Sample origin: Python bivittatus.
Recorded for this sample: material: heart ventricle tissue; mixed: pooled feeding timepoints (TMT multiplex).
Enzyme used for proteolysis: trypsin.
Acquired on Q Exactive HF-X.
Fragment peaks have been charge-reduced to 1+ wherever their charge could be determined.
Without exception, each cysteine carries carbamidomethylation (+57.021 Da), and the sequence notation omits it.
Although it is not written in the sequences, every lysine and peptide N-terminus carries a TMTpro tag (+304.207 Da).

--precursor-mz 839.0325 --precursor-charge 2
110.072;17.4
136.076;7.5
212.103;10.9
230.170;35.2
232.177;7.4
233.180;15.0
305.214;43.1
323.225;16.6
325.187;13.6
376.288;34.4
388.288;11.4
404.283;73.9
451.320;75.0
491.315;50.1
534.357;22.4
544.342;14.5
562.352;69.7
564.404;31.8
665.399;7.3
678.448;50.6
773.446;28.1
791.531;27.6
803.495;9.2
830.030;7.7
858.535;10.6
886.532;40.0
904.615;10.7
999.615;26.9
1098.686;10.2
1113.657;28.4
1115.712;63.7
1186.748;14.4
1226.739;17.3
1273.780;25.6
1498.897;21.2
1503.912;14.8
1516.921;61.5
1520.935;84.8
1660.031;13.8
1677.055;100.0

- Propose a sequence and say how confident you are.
  VSAPNLLNLK, probability 99%

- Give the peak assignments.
  451.32  y1
564.40  y2
678.45  y3
791.53  y4
904.62  y5
1115.71  y7
1186.75  y8
1273.78  y9
404.28  b1
491.32  b2
562.35  b3
773.45  b5
886.53  b6
999.62  b7
1113.66  b8
1226.74  b9
1098.69  y7-17
544.34  b3-18
376.29  a1
534.36  a3
858.54  a6
830.03  p-18^2
1677.06  p
212.10  int. PN
325.19  int. PNL
665.40  int. PNLLNL
305.21  tag ion

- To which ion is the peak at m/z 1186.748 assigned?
  The signal at m/z 1186.748 corresponds to y8, namely the last 8 residues (APNLLNLK), charge 1+.